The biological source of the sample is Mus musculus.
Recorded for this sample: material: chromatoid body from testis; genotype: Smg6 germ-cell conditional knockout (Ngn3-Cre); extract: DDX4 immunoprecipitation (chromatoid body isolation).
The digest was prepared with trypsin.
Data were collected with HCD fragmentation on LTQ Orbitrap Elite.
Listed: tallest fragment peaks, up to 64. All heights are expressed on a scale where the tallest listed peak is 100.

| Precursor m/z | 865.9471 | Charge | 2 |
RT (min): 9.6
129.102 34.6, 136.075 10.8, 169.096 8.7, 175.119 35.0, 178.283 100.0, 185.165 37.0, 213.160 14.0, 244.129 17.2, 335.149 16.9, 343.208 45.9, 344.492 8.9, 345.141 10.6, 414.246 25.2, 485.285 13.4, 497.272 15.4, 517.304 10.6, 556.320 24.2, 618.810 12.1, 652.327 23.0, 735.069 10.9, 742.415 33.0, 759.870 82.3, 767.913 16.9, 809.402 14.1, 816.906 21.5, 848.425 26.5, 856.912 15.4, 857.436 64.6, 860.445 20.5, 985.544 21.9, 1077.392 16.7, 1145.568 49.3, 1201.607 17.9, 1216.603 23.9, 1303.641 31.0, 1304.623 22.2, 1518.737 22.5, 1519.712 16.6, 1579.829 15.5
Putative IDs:
1) LVSGASAC[Carbamidomethyl]KDSVAAAPAR - 99%
Modified residues: carbamidomethylation on C8 | Molecular formula: C71H123N23O25S | Monoisotopic mass: 1729.8781 Da | Precursor error: +0.9 ppm | Cleavages seen: 13 of 17 | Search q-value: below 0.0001 | Protein: Protein Hook homolog 1 (Hook1, Q8BIL5) | Protein positions: 685-702 | Species: Mus musculus
Assignments: 169.096 = AP internal, 175.119 = y1, 185.165 = a2, 213.160 = b2, 244.129 = KD internal, 343.208 = y3, 414.246 = y4, 485.285 = y5, 497.272 = b6-H2O, 556.320 = y6, 652.327 = y13++, 742.415 = y8, 759.870 = y16++, 809.402 = y17++, 857.436 = y9, 985.544 = y10, 1145.568 = y11, 1216.603 = y12, 1303.641 = y13, 1518.737 = y16